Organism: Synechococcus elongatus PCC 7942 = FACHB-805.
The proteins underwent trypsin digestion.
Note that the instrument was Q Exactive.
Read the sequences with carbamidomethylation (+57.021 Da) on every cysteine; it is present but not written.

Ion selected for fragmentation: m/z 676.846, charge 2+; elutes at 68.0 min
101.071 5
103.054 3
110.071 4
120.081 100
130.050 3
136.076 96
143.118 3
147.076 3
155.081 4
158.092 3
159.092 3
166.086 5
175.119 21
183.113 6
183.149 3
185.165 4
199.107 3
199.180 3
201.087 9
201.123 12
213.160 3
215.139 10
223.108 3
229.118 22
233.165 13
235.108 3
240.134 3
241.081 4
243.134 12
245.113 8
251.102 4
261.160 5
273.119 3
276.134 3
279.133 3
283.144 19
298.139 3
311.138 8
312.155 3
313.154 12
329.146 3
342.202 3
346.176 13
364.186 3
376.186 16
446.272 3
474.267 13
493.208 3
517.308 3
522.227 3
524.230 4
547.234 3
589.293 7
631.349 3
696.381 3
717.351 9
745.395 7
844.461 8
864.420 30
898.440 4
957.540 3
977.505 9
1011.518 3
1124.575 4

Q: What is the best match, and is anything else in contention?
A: LDFIFQDALDR
Estimated confidence: 99%

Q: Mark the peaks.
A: imm(F) at 120.081, y7 at 864.420, b2 at 229.118, y1 at 175.119, b3 at 376.186, int(FI-CO) at 233.165, y4 at 474.267, a2 at 201.123, y6 at 717.351, y8 at 977.505, y5 at 589.293, int(FI) at 261.160, imm(Q) at 101.071, y9 at 1124.575, y1-NH3 at 158.092, int(FQ) at 276.134, y2-NH3 at 273.119